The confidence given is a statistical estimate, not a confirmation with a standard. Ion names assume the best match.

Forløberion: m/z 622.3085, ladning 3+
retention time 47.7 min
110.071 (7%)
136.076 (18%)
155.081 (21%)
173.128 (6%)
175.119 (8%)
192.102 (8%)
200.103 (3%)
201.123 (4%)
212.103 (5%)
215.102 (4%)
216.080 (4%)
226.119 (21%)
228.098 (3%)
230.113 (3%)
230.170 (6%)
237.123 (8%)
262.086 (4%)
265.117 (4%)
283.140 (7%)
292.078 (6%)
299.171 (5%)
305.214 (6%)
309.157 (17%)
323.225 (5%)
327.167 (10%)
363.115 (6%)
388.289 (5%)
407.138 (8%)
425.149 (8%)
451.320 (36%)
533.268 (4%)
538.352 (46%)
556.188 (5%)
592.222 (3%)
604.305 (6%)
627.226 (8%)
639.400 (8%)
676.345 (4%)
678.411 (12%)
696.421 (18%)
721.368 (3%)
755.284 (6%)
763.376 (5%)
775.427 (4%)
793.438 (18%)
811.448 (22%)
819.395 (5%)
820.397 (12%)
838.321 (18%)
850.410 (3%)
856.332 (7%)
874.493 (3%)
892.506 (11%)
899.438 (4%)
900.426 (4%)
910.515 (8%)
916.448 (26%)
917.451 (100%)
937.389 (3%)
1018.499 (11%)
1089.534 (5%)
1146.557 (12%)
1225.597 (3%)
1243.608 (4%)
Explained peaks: [(451.320, "y1"), (538.352, "y2"), (639.400, "y3"), (696.421, "y4"), (811.448, "y5"), (910.515, "y6"), (265.117, "b2"), (425.149, "b3"), (556.188, "b4"), (627.226, "b5"), (755.284, "b6"), (856.332, "b7"), (678.411, "y4-H2O"), (793.438, "y5-H2O"), (892.506, "y6-H2O"), (407.138, "b3-H2O"), (838.321, "b7-H2O"), (937.389, "b8-H2O"), (237.123, "a2"), (173.128, "int(TV-CO)"), (200.103, "int(AQ)"), (201.123, "int(TV)"), (212.103, "int(QT-H2O)"), (215.102, "int(VD)"), (230.113, "int(QT)"), (262.086, "int(TC(+57.02))"), (292.078, "int(C(+57.02)M)"), (363.115, "int(C(+57.02)MA)"), (136.076, "imm(Y)"), (305.214, "cleaved tag")]
Proposed peptides:
  YTC(+57.02)MAQTVVDGTSK(+304.21) | almost certain, 99%
Modifications: carbamidomethylation on C3 and a TMTpro tag on K14; Elemental formula: C72[13C]7H130N18[15N]2O27S2; Calculated mass: 1863.9031 Da; Mass error: +0.3 ppm; Matched intensity: 48%; Backbone bonds with an ion: 12 of 13; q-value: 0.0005; Source protein: Contactin-2 (Cntn2, P22063); Residues: 587-600; Taxon: Rattus norvegicus; Neutral mass: 1863.904 Da; Residues the ladder does not order: Y1-T2

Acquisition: Sample organism: Rattus norvegicus. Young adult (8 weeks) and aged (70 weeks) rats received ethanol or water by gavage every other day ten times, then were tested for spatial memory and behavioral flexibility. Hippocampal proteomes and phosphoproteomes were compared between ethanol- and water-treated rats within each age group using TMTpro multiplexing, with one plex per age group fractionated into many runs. Sample details: material: hippocampus; time: young adult (8 weeks old at start); tmt mix: ethanol gavage and water gavage rats; fraction: 18. Digestion of the proteins employed trypsin. Which instrument? Q Exactive HF.